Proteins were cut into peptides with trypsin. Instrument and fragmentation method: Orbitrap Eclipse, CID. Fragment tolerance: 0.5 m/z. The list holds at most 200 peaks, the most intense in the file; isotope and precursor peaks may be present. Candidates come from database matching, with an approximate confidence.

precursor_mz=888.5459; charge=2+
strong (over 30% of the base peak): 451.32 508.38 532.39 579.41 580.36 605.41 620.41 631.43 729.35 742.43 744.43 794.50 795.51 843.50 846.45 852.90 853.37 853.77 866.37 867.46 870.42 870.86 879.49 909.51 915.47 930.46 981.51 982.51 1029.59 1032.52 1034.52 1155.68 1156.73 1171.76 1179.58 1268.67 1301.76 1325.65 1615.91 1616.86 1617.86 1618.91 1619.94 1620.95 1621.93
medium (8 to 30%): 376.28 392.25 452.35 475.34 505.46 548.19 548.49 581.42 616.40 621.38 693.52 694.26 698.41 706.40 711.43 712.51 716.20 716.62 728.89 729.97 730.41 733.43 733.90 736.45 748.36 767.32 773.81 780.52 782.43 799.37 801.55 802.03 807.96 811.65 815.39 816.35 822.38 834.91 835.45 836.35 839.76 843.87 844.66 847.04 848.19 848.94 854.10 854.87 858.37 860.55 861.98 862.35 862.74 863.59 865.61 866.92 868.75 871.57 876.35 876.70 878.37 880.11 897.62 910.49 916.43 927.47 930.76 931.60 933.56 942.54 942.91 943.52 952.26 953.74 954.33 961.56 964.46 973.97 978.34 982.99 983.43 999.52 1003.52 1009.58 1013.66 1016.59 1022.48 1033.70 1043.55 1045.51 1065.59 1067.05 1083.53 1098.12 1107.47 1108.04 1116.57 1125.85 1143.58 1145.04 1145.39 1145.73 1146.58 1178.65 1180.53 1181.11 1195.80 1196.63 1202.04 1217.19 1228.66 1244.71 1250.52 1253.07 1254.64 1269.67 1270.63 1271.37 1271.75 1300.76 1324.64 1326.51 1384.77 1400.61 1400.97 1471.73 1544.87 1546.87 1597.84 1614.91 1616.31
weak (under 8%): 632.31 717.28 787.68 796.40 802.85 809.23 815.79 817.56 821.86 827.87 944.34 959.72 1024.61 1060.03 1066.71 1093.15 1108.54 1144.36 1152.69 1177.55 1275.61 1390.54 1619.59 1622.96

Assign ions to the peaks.
451.32 y1, 548.49 y2, 605.41 y3, 733.43 y4, 846.45 y5, 961.56 y6, 1032.52 y7, 1145.73 y8, 1244.71 y9, 1301.76 y10, 376.28 b1, 475.34 b2, 532.39 b3, 631.43 b4, 744.43 b5, 930.46 b7, 1043.55 b8, 1171.76 b9, 1228.66 b10, 1325.65 b11, 879.49 precursor-18^2, 452.35 y1+i, 632.31 b4+i, 1033.70 y7+i, 1146.58 y8+i, 1326.51 b11+i

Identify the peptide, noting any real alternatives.
[TMTpro]-AVGVLADLQGPK[TMTpro] [secure, 99%]

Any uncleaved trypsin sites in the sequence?
The peptide contains none.

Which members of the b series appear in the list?
b1, b2, b3, b4, b5, b7, b8, b9, b10 and b11.

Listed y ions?
y1, y2, y3, y4, y5, y6, y7, y8, y9 and y10.